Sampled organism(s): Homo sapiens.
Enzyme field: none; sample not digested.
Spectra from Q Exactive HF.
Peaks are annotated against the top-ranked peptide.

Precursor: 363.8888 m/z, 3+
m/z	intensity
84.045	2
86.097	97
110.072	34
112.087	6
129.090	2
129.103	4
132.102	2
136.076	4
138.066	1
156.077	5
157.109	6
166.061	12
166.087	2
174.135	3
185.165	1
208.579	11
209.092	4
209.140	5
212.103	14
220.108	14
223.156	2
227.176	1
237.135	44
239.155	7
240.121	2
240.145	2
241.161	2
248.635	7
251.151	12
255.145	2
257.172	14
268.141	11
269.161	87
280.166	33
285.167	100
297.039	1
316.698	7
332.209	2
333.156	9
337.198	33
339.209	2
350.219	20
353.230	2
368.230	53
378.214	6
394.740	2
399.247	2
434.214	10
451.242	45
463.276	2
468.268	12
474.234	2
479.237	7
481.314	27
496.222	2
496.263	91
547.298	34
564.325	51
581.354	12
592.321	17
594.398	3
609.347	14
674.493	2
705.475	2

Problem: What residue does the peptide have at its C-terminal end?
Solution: Leucine or isoleucine (L/I).

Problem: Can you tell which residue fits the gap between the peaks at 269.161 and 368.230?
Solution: Taking the difference yields 99.069, in agreement with valine (V), residue mass 99.068.

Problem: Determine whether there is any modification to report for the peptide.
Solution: None.

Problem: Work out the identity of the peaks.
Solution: y_1+ +L = 132.102, y_2+ +H = 269.161, y_3+ +V = 368.230, y_4+ +L = 481.314, y_4++ = 241.161, y_5+ +I = 594.398, b_2+ +RQ = 285.167, b_4+ +PN = 496.263, b_4++ = 248.635, b_5+ +I = 609.347, y_2-H2O+ = 251.151, y_3-H2O+ = 350.219, y_7-NH3++ = 394.740, b_2-NH3+ = 268.141, b_4-NH3+ = 479.237, b_4-NH3++ = 240.121, b_5-NH3+ = 592.321, a_2+ = 257.172, a_4+ = 468.268, a_5+ = 581.354, int(VH-CO) = 209.140, int(PN) = 212.103, int(IL) = 227.176, int(VH) = 237.135, Imm-Q-NH3 = 84.045, Imm-L/I = 86.097, Imm-H = 110.072, Imm-R-NH3 = 112.087

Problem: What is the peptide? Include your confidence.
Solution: RQPNILVHL, 0.99

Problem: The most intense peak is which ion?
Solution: m/z 285.167 is identified as b_2+, representing the first 2 residues (RQ), charge 1+.